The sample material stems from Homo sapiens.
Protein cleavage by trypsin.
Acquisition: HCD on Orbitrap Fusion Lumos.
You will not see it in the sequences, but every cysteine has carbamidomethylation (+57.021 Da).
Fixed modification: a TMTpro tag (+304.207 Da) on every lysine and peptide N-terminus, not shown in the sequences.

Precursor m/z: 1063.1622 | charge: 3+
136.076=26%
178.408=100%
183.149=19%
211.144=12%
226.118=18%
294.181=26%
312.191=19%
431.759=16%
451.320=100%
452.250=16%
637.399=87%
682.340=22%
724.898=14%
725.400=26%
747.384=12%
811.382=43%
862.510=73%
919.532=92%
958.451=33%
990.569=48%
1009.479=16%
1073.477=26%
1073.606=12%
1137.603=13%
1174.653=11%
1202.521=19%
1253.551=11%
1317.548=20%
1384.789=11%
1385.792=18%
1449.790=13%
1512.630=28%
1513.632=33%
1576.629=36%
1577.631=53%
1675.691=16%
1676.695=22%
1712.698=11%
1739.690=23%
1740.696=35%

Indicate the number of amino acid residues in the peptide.
Peptide length = 22 residues.

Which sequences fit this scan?
M[Oxidation]TEEFDEDSGDYPLTM[Oxidation]AGPQWK, 99%

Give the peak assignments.
y1 = 451.32 | y5 = 919.53 | y2 = 637.40 | y4 = 862.51 | b11+i = 1577.63 | y6 = 990.57 | b4 = 811.38 | b11 = 1576.63 | b12+i = 1740.70 | b11-CH4SO+i = 1513.63 | b5 = 958.45 | b11-CH4SO = 1512.63 | int PLT-H2O = 294.18 | b6 = 1073.48 | imm(Y) = 136.08 | b12 = 1739.69 | b12-CH4SO+i = 1676.70 | b3 = 682.34 | b8 = 1317.55 | b7 = 1202.52 | int PLT = 312.19 | int PL-CO = 183.15 | int PQ = 226.12 | y10-CH4SO+i = 1385.79 | y4²⁺ = 431.76 | b6-CH4SO = 1009.48 | b1 = 452.25 | b12-CH4SO = 1675.69 | y10²⁺ = 724.90 | y7 = 1137.60 | b4-CH4SO = 747.38 | y7-CH4SO = 1073.61 | int PL = 211.14 | b8-CH4SO = 1253.55 | y10-CH4SO = 1384.79 | y8-CH4SO = 1174.65